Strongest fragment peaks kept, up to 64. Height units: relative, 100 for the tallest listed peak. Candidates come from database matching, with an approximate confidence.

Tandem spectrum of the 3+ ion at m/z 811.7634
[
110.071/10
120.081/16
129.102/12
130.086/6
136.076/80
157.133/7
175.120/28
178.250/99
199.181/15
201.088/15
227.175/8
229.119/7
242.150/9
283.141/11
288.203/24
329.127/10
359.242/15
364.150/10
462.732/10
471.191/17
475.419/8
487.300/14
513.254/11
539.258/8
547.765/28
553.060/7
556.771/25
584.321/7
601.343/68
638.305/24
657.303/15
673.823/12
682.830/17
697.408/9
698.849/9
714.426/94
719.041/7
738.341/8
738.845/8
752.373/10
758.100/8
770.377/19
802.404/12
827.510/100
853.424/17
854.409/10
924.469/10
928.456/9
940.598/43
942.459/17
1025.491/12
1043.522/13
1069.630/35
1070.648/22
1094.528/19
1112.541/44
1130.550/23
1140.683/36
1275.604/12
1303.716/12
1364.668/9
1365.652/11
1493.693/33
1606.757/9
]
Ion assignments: y1 (175.120) | y2 (288.203) | y3 (359.242) | y4 (487.300) | y5 (601.343) | y6 (714.426) | y7 (827.510) | y8 (940.598) | y9 (1069.630) | y10 (1140.683) | y11 (1303.716) | b2 (229.119) | b6 (657.303) | b7 (770.377) | b9 (942.459) | b10 (1043.522) | b11 (1130.550) | b13 (1364.668) | b13²⁺ (682.830) | b14 (1493.693) | b15 (1606.757) | y5-NH3 (584.321) | y6-NH3 (697.408) | b7-H2O (752.373) | b8-H2O (853.424) | b9-H2O (924.469) | b9-H2O²⁺ (462.732) | b10-H2O (1025.491) | b10-H2O²⁺ (513.254) | b11-H2O (1112.541) | b11-H2O²⁺ (556.771) | b12-H2O (1275.604) | b12-H2O²⁺ (638.305) | b13-H2O²⁺ (673.823) | b14-H2O²⁺ (738.341) | int(IL-CO) (199.181) | int(AE) (201.088) | int(IL) (227.175) | int(GAI) (242.150) | int(YAE) (364.150) | imm H (110.071) | imm Y (136.076) | b14-H2O²⁺ iso1 (738.845)
Possible sequences:
#1 EVYHGAITATSYAEILLNQAIR, 0.99
PTMs: none | Formula: C109H173N29O34 | Calculated mass: 2432.2700 Da | Precursor mass error: -0.7 ppm | Intensity explained: 75% | Bonds covered: 16 of 21 | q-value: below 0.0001 | Observed mass: 2432.268 Da

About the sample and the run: Derived from Moorella thermoacetica ATCC 39073. Sample conditions: strain: ATCC 39073. The sample was digested using trypsin. The mass spectrometer used was Orbitrap Fusion Lumos, with HCD as the fragmentation method.